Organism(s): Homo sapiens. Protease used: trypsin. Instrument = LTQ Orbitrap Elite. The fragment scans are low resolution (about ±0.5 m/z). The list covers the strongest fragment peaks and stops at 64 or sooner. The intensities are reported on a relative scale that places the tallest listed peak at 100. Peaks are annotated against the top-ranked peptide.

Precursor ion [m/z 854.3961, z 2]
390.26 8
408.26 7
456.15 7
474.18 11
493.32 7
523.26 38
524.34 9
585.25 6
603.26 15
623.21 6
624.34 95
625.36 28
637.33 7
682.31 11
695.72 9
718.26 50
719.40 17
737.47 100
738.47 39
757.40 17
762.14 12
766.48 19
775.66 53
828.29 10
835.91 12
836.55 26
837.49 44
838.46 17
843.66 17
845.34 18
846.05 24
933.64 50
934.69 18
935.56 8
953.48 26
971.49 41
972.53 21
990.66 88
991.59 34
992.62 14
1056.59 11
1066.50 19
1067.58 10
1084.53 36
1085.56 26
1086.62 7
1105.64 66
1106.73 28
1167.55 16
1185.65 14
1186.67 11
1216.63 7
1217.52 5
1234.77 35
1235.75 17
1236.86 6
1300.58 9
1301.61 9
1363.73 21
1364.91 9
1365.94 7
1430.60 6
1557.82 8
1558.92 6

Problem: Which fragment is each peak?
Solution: y6 737.47, y5 624.34, y9 990.66, y10 1105.64, y14++ 775.66, b7 718.26, y8 933.64, b10 971.49, y6 isotope 738.47, y4 523.26, b11 1084.53, y11 1234.77, y9 isotope 991.59, y10 isotope 1106.73, y5 isotope 625.36, b11 isotope 1085.56, y7 836.55, b10-H2O 953.48, b10 isotope 972.53, y12 1363.73, b11-H2O 1066.50, y14-H2O++ 766.48, parent-H2O++ 845.34, y8 isotope 934.69, b8-H2O 757.40, b7 isotope 719.40, y11 isotope 1235.75, b12-H2O 1167.55, b6 603.26, b12 1185.65, y12++ 682.31, b12 isotope 1186.67, b5 474.18, a11 1056.59, b11-H2O isotope 1067.58, b13 1300.58, y4 isotope 524.34, y12 isotope 1364.91, b13 isotope 1301.61, b15 1557.82, y3-H2O 390.26, y11-H2O 1216.63, y3 408.26, b5-H2O 456.15, b6-H2O 585.25, b15 isotope 1558.92, y11-H2O isotope 1217.52

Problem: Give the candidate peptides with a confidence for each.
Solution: {"SAGEEEDGPVLTDEQK(+4)": "99%"}

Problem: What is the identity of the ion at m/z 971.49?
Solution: m/z: 971.49 | Ion: b10 | Description: the first 10 residues (SAGEEEDGPV), charge 1+

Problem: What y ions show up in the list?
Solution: y3, y4, y5, y6, y7, y8, y9, y10, y11, y12 and y14.

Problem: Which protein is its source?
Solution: ADP-ribosylation factor-like protein 6-interacting protein 4 (ARL6IP4, Q66PJ3), residues 148 to 163.

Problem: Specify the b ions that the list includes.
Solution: b5, b6, b7, b10, b11, b12, b13 and b15.